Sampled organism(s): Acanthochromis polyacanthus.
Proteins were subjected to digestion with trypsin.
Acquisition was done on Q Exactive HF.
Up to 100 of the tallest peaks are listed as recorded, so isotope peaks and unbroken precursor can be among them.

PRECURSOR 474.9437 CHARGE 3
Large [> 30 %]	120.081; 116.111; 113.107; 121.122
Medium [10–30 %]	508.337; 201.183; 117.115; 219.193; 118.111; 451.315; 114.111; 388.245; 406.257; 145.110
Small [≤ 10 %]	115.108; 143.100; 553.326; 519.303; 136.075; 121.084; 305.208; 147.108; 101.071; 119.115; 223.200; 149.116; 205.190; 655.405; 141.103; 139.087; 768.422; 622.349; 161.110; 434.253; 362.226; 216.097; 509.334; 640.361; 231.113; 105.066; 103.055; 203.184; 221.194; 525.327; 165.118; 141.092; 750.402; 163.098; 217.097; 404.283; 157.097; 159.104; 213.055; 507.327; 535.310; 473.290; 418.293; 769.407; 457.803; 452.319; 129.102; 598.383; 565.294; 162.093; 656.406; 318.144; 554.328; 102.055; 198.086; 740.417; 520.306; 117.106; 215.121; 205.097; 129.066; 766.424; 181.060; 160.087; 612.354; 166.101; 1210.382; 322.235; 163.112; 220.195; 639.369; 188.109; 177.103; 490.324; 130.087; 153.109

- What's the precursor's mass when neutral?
  M = (m/z − 1.00728) × 3 = 1421.809 Da.

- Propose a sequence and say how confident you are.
  (+304.21)-TFSQFGK(+304.21) [very high, 99%]

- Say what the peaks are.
  - reporter, 116.111
- reporter, 113.107
- reporter, 121.122
- y2, 508.337
- reporter, 117.115
- reporter, 118.111
- y1, 451.315
- reporter, 114.111
- b1, 406.257
- reporter, 115.108
- b2, 553.326
- tag ion, 305.208
- imm Q, 101.071
- reporter, 119.115
- y3, 655.405
- b4, 768.422
- b3-H2O, 622.349
- b3, 640.361
- a2, 525.327
- b4-H2O, 750.402
- b2-H2O, 535.310
- y1+i, 452.319
- y3+i, 656.406
- b2+i, 554.328
- a4, 740.417
- reporter, 117.106
- y2-H2O, 490.324

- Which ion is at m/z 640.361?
  The ion b3 gives the peak at m/z 640.361; it corresponds to the first 3 residues (TFS), charge 1+.